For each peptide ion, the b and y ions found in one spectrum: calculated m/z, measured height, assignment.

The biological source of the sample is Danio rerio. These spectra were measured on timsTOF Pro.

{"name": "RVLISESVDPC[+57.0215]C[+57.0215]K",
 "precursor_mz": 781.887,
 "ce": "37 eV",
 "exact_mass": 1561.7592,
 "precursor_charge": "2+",
 "mz": [1256.630,1096.600,999.547,994.397,884.520,865.354,785.452,778.322,698.420,679.254,569.377,564.227,482.345,467.174,369.261,307.143,256.177],
 "abundance": [31,65,751,65,102,40,121,115,217,242,130,999,205,143,189,71,146],
 "annotation": ["b11","b10","b9","y8","b8","y7","b7","y6","b6","y5","b5","y4","b4","y3","b3","y2","b2"]}

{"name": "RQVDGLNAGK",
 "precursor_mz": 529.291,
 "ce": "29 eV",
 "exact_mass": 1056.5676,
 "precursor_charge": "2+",
 "mz": [911.469,901.474,854.448,783.411,773.415,669.368,559.320,556.284,499.262,389.214,384.235,204.134],
 "abundance": [745,186,152,847,508,406,880,728,880,593,999,508],
 "annotation": ["b9","y9","b8","b7","y8","b6","y6","b5","b4","y4","b3","y2"]}

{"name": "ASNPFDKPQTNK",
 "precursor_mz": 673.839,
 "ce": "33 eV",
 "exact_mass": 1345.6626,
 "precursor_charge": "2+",
 "mz": [1086.521,1074.558,985.474,977.505,857.415,830.437,760.362,715.410,632.267,587.315,370.172,362.203,273.119,261.156],
 "abundance": [357,785,408,571,204,102,418,357,714,999,316,805,489,418],
 "annotation": ["b10","y9","b9","y8","b8","y7","b7","y6","b6","y5","b4","y3","b3","y2"]}

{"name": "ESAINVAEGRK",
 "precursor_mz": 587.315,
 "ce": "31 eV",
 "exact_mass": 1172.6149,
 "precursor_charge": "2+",
 "mz": [886.510,814.394,773.426,685.352,659.383,614.314,560.315,515.246,489.278,401.203,288.119],
 "abundance": [389,111,233,555,577,855,999,400,144,389,921],
 "annotation": ["y8","b8","y7","b7","y6","b6","y5","b5","y4","b4","b3"]}

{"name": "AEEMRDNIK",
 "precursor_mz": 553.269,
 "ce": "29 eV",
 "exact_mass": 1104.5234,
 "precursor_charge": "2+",
 "mz": [1034.494,959.425,905.451,846.341,776.408,732.298,645.368,617.271,489.267,461.170,374.240,330.130,260.197,201.087],
 "abundance": [333,540,729,936,513,756,405,189,207,171,747,477,387,999],
 "annotation": ["y8","b8","y7","b7","y6","b6","y5","b5","y4","b4","y3","b3","y2","b2"]}

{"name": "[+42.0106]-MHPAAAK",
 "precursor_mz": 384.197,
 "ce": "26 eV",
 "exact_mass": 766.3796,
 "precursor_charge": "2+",
 "mz": [621.281,594.336,550.244,479.207,457.277,408.170,360.224,311.117,289.187,218.150],
 "abundance": [195,169,601,364,999,203,432,381,313,212],
 "annotation": ["b6","y6","b5","b4","y5","b3","y4","b2","y3","y2"]}

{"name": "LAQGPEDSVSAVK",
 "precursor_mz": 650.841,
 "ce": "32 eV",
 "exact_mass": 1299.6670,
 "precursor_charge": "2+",
 "mz": [1187.590,1116.553,988.495,984.463,931.473,897.431,834.420,711.331,705.378,590.351,503.319,404.250,370.208,317.218,313.187,246.181],
 "abundance": [75,188,353,353,75,338,330,413,954,999,458,676,323,143,961,353],
 "annotation": ["y12","y11","y10","b10","y9","b9","y8","b7","y7","y6","y5","y4","b4","y3","b3","y2"]}

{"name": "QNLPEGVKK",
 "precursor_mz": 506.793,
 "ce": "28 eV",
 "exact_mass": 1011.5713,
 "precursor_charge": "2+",
 "mz": [884.520,866.473,770.477,738.378,657.393,582.288,560.340,431.298,374.276,356.193,275.208,243.109],
 "abundance": [147,70,287,186,170,101,410,736,372,999,573,310],
 "annotation": ["y8","b8","y7","b7","y6","b5","y5","y4","y3","b3","y2","b2"]}

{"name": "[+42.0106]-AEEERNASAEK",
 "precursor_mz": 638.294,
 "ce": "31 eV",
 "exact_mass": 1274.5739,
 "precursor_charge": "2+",
 "mz": [1162.533,1129.476,1033.491,1000.433,929.396,904.448,842.364,775.406,771.327,657.284,619.305,505.262,501.183,434.225,372.140,347.193,276.155],
 "abundance": [207,999,339,735,528,537,377,264,104,368,368,575,85,622,94,377,179],
 "annotation": ["y10","b10","y9","b9","b8","y8","b7","y7","b6","b5","y6","y5","b4","y4","b3","y3","y2"]}

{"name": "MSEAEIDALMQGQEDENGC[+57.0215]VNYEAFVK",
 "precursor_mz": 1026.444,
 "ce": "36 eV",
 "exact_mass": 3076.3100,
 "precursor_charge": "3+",
 "mz": [1544.669,1404.613,1330.086,1300.599,1186.556,1129.535,1091.475,1059.449,993.929,969.504,960.434,929.899,870.436,847.350,837.359,776.313,756.393,661.286,593.329,548.202,464.287,419.159,393.250],
 "abundance": [327,96,394,336,192,221,279,528,183,125,96,259,480,500,999,298,173,413,125,509,394,221,557],
 "annotation": ["y13","b13","y23^2","y11","y10","y9","b10","y18^2","y17^2","y8","b9","y16^2","y7","b8","y14^2","b7","y6","b6","y5","b5","y4","b4","y3"]}

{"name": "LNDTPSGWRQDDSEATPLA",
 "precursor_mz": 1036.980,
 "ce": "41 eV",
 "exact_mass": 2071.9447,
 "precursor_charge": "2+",
 "mz": [1027.496,871.394,803.378,628.294,601.319,541.262,472.277,444.209,401.239,343.161,300.192,203.139],
 "abundance": [697,171,118,118,460,539,473,736,933,355,999,447],
 "annotation": ["b9","b8","y8","b6","y6","b5","y5","b4","y4","b3","y3","y2"]}

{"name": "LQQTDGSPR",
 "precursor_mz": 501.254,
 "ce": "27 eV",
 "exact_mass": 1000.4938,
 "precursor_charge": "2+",
 "mz": [888.417,760.358,632.300,531.252,471.256,416.225,370.208,359.204,272.172,242.150],
 "abundance": [327,999,579,961,467,943,420,243,467,233],
 "annotation": ["y8","y7","y6","y5","b4","y4","b3","y3","y2","b2"]}

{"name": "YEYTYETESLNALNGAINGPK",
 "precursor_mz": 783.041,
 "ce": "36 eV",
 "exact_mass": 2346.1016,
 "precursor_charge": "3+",
 "mz": [1279.536,1079.420,1068.580,954.537,895.950,883.500,849.330,770.416,720.288,656.373,599.351,557.224,528.314,456.177,415.230,293.113],
 "abundance": [561,192,260,616,356,137,123,383,479,931,602,301,260,876,438,999],
 "annotation": ["b10","b8","y11","y10","y17^2","y9","b6","y8","b5","y7","y6","b4","y5","b3","y4","b2"]}